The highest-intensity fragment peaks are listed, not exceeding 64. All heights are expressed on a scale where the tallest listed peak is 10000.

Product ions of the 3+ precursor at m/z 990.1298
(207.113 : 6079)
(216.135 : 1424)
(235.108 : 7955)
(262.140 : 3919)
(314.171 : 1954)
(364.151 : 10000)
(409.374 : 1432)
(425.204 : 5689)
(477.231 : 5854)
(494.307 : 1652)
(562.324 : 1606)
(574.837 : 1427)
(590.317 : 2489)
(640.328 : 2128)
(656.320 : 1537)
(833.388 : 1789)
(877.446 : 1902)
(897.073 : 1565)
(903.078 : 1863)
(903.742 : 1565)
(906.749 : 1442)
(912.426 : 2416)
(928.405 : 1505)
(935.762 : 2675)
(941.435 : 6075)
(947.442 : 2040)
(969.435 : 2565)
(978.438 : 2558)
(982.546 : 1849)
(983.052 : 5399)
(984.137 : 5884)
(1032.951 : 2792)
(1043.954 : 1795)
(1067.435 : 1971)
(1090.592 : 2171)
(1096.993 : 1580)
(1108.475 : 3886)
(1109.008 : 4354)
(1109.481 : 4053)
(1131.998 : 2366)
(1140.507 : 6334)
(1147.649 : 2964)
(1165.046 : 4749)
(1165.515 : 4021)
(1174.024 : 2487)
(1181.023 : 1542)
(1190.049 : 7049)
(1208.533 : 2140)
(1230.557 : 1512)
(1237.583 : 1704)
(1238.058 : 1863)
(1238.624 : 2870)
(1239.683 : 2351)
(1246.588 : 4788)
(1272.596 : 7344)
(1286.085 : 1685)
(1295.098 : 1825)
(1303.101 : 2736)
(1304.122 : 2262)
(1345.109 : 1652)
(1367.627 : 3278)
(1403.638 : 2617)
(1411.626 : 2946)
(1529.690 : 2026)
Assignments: [(207.113, "a2+"), (216.135, "int. SK"), (235.108, "b2+"), (262.140, "y2+"), (314.171, "int. AEL"), (364.151, "b3+"), (425.204, "y3+"), (477.231, "b4+"), (562.324, "a5+"), (590.317, "b5+"), (640.328, "y5+"), (984.137, "p-H2O+++"), (1032.951, "y17++"), (1096.993, "y18++"), (1131.998, "y19-NH3++"), (1140.507, "y19++"), (1181.023, "y20-H2O++"), (1190.049, "y20++"), (1237.583, "y21-H2O++"), (1238.058, "y21-NH3++"), (1246.588, "y21++"), (1272.596, "b22++"), (1303.101, "y22++"), (1345.109, "b23-H2O++"), (1367.627, "y23++"), (1411.626, "b24++")]
Rank 1: YAELLVSQGVVNQPEYEEEISKYDK + a calcium ion in place of two protons (+37.947 Da) (site open)
Match confidence: 0.40

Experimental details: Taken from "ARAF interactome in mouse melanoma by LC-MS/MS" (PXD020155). The biological material was derived from Mus musculus. The proteins were cleaved with trypsin. Tandem mass spectra were obtained on Q Exactive HF-X by means of HCD fragmentation.